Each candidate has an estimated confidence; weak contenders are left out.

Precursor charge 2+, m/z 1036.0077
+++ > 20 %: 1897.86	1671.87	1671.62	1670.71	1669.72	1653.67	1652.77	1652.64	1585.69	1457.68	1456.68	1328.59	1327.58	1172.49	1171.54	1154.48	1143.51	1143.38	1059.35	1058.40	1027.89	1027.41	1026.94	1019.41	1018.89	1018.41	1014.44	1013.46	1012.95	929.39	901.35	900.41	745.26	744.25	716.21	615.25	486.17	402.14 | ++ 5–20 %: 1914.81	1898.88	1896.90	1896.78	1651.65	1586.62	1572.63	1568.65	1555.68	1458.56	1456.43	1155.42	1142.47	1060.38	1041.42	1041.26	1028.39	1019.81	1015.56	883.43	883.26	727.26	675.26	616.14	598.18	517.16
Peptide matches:
#1 RSLEEEGQELPQSADVQR, probability 0.99
Explained intensity: 76%
Cleavages seen: 11 of 17
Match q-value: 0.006
Protein match: Nestin (NES, P48681)
Specificity: one end was not made by the enzyme
Order taken from the database: S2-E4, G7-Q8, P11-Q12, S13-A14, V16-Q17
Annotation:
402.14,y3
486.17,b4
517.16,y4
598.18,b5-NH3
615.25,b5
616.14,b5 iso1
675.26,y6
716.21,a6
727.26,b6-NH3
744.25,b6
745.26,b6 iso1
883.43,y8-NH3
900.41,y8
929.39,b8
1013.46,y9
1014.44,y9 iso1
1027.41,precursor-H2O++
1027.89,precursor-NH3++
1041.42,b9-NH3
1058.40,b9
1059.35,b9 iso1
1142.47,y10
1143.51,a10
1154.48,b10-NH3
1155.42,b10-NH3 iso1
1171.54,b10
1172.49,b10 iso1
1327.58,y12
1328.59,y12 iso1
1456.68,y13
1568.65,y14-NH3
1585.69,y14
1586.62,y14 iso1
1651.65,b15-H2O
1652.77,b15-NH3
1653.67,b15-NH3 iso1
1669.72,b15
1670.71,b15 iso1
1896.78,b17
1897.86,y17-NH3
1898.88,y17-NH3 iso1
1914.81,y17

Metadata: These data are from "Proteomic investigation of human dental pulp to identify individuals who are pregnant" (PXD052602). Sample organism: Homo sapiens. Sample conditions: material: dental pulp. Cleaved with trypsin. The fragmentation method was CID, and the measurements were made on LTQ Orbitrap Elite. MS2 resolution: low (0.5 m/z tolerance).